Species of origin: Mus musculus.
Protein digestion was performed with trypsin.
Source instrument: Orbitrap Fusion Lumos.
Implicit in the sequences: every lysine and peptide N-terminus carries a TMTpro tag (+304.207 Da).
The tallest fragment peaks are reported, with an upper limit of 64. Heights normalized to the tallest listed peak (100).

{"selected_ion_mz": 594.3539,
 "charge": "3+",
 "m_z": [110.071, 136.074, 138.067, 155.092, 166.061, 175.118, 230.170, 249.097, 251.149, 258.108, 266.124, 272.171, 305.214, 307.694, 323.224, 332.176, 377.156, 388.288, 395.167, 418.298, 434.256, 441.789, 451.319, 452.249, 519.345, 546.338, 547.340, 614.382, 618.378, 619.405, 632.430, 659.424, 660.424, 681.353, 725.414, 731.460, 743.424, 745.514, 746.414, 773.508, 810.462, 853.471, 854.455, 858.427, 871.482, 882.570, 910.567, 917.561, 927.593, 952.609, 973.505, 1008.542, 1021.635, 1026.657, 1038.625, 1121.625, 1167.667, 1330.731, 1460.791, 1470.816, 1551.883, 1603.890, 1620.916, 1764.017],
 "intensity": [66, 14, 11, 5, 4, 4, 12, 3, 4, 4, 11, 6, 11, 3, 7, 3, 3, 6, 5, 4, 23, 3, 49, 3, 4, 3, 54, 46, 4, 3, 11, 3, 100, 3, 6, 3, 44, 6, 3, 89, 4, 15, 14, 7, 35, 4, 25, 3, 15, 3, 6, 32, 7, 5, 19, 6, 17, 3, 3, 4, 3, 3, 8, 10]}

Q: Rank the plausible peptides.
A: ELIIHQEYK, probability 99%

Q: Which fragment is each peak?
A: 660.424 -> b_3 | 773.508 -> b_4 | 110.071 -> imm. H | 547.340 -> b_2 | 451.319 -> y_1 | 614.382 -> y_2 | 743.424 -> y_3 | 871.482 -> y_4 | 1008.542 -> y_5 | 910.567 -> b_5 | 434.256 -> b_1 | 1038.625 -> b_6 | 1167.667 -> b_7 | 853.471 -> y_4-H2O | 854.455 -> y_4-NH3 | 136.074 -> imm. Y | 632.430 -> a_3 | 305.214 -> tag ion | 266.124 -> int HQ | 725.414 -> y_3-H2O | 745.514 -> a_4 | 1121.625 -> y_6 | 395.167 -> int HQE | 519.345 -> a_2 | 251.149 -> int IH | 258.108 -> int QE | 882.570 -> a_5 | 307.694 -> y_2²⁺ | 377.156 -> int HQE-H2O | 1330.731 -> b_8